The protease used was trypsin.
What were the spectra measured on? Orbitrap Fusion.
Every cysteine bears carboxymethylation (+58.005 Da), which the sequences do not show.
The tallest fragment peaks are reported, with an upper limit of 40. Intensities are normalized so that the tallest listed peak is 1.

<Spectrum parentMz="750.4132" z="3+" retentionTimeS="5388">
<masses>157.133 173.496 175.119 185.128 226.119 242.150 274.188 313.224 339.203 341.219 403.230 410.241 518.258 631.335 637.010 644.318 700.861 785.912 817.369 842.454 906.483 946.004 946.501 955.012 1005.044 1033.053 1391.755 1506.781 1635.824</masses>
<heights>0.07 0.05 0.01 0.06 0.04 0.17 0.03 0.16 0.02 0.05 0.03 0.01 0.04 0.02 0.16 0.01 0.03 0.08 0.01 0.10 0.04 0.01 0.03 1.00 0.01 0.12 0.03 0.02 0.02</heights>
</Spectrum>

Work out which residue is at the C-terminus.
Arginine, written R.

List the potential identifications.
ALGVPQIAVLVTNRPSDDEVR
Confidence in the match: almost certain

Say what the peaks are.
- y17(2+), 955.012
- b3, 242.150
- a4, 313.224
- y19(2+), 1033.053
- y15(2+), 842.454
- y14(2+), 785.912
- a2, 157.133
- b2, 185.128
- b4, 341.219
- y4, 518.258
- internal-PQ, 226.119
- y16(2+), 906.483
- y2, 274.188
- y17-17(2+), 946.501
- y3, 403.230
- y12(2+), 700.861
- internal-PQI, 339.203
- y11(2+), 644.318
- y17-18(2+), 946.004
- internal-PQIA, 410.241
- y1, 175.119
- y7, 817.369

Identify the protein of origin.
Collagen alpha-5(VI) chain (COL6A5, A0A8D1H7U8), residues 330 to 350; it is shared, with other genes numbering 12.

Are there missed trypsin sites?
No missed sites.